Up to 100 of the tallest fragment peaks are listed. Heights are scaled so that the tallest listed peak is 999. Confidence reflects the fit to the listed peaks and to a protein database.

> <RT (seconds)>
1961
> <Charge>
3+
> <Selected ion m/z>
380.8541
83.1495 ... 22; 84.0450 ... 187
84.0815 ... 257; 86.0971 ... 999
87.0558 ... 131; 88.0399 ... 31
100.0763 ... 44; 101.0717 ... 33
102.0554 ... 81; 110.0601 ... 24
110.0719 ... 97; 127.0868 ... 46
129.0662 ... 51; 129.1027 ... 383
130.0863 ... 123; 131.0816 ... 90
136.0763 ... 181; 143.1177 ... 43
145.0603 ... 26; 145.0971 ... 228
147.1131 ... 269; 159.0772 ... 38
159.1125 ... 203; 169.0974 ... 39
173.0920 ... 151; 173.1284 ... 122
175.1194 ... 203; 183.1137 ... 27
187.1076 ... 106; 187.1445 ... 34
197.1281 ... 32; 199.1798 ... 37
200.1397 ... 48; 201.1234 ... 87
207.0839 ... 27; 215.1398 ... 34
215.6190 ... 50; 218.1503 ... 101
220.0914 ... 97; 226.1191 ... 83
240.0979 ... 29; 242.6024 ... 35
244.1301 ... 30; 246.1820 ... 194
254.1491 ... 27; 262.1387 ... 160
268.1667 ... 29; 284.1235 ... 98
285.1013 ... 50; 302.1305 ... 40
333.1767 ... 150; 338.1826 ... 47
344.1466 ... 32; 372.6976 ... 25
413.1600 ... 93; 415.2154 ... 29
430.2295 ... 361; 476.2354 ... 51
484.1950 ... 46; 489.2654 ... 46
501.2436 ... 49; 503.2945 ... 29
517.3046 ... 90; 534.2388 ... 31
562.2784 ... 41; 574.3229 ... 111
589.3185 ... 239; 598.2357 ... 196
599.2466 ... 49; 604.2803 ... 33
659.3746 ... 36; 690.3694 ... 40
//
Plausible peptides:
1. HM[Oxidation]QANLPADK: 0.99
Formula: C47H77N15O16S
Mass error: +1.0 ppm
Cleavages seen: 8 of 9
Interpreted peaks: 84.0450 imm. Q-NH3 | 84.0815 imm. K-NH3 | 86.0971 imm. L/I | 87.0558 imm. N | 88.0399 imm. D | 101.0717 imm. Q | 110.0719 imm. H | 129.1027 y1-H2O | 130.0863 y1-NH3 | 147.1131 y1 | 207.0839 b3²⁺ | 215.6190 y4²⁺ | 242.6024 b4²⁺ | 244.1301 y2-H2O | 262.1387 y2 | 284.1235 internal PAD | 285.1013 b2 | 333.1767 y3 | 413.1600 b3 | 430.2295 y4 | 484.1950 b4 | 534.2388 b5-CH4SO | 598.2357 b5

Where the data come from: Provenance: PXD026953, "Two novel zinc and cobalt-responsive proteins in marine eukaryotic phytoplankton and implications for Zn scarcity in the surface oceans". Digestion of the proteins employed trypsin. MS instrument: Q Exactive.